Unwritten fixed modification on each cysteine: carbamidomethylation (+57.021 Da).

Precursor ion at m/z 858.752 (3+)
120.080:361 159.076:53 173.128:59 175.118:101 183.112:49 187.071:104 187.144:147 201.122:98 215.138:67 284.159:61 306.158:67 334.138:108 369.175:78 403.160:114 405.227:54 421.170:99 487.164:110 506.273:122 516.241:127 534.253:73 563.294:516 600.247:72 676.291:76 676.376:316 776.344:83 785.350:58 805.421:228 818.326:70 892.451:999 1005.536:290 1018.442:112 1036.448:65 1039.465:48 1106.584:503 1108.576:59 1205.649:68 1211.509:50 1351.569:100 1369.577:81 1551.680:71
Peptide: DAFSLFDKDGDGTVTISELGTVMR
Conf.: confident, 99%
PTMs: none
Molecular formula: C111H176N28O40S
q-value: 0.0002
Residues the ladder does not order: D1-A2, F6-D9, G10-D11, G12-T13
Peak identities: 120.080 imm(F), 159.076 a2, 173.128 int. SL-28, 175.118 y1, 183.112 int. SL-18, 187.071 b2, 187.144 int. TI-28, 201.122 int. SL, 215.138 int. TI, 306.158 y2, 334.138 b3, 403.160 b4-18, 405.227 y3, 421.170 b4, 506.273 y4, 516.241 b5-18, 534.253 b5, 563.294 y5, 676.291 b13-18(2+), 676.376 y6, 776.344 b15-18(2+), 785.350 b15(2+), 805.421 y7, 892.451 y8, 1005.536 y9, 1039.465 b9, 1106.584 y10, 1205.649 y11, 1211.509 b11, 1351.569 b13-18, 1369.577 b13, 1551.680 b15-18

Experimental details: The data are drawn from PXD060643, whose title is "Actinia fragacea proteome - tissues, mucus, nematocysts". The material is from Actinia fragacea. Digestion: trypsin. The experiment used Q Exactive HF as its mass spectrometer.